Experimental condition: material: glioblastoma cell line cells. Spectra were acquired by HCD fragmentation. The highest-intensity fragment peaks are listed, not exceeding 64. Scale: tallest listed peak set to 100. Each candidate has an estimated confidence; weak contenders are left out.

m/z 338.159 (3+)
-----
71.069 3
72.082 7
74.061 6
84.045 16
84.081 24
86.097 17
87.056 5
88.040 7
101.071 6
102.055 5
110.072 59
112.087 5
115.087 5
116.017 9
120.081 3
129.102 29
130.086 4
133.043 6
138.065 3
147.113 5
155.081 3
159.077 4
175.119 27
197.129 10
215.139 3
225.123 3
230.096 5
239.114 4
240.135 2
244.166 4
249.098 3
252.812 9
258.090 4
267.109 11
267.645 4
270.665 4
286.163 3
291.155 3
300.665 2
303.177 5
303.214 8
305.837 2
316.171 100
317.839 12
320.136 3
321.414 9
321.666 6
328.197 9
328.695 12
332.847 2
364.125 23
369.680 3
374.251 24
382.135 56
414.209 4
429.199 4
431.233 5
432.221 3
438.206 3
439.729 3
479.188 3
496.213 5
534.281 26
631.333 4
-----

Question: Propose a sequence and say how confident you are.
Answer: HEDPC(cam)AKR - very strong

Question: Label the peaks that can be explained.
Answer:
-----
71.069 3 ?
72.082 7 ?
74.061 6 ?
84.045 16 imm(E-H2O)
84.081 24 imm(K-NH3)
86.097 17 ?
87.056 5 ?
88.040 7 imm(D)
101.071 6 ?
102.055 5 imm(E)
110.072 59 imm(H)
112.087 5 imm(R-NH3)
115.087 5 ?
116.017 9 ?
120.081 3 ?
129.102 29 ?
130.086 4 ?
133.043 6 imm(C(cam))
138.065 3 ?
147.113 5 ?
155.081 3 ?
159.077 4 ?
175.119 27 y1
197.129 10 ?
215.139 3 ?
225.123 3 ?
230.096 5 PC(cam)-CO internal
239.114 4 a2
240.135 2 ?
244.166 4 ?
249.098 3 b2-H2O
252.812 9 ?
258.090 4 PC(cam) internal
267.109 11 b2
267.645 4 y4²⁺
270.665 4 ?
286.163 3 ?
291.155 3 ?
300.665 2 ?
303.177 5 ?
303.214 8 y2
305.837 2 ?
316.171 100 y5²⁺
317.839 12 ?
320.136 3 ?
321.414 9 ?
321.666 6 ?
328.197 9 ?
328.695 12 ?
332.847 2 ?
364.125 23 b3-H2O
369.680 3 ?
374.251 24 y3
382.135 56 b3
414.209 4 ?
429.199 4 y7-H2O²⁺
431.233 5 ?
432.221 3 ?
438.206 3 y7²⁺
439.729 3 ?
479.188 3 b4
496.213 5 ?
534.281 26 y4
631.333 4 y5
-----

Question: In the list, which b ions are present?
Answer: b2, b3 and b4.

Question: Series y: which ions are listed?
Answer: y1, y2, y3, y4, y5 and y7.

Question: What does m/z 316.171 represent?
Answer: Identity of m/z 316.171: y5²⁺ - the last 5 residues (PCAKR), charge 2+.

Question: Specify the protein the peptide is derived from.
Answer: Importin-5 (IPO5, O00410), residues 1053 to 1060.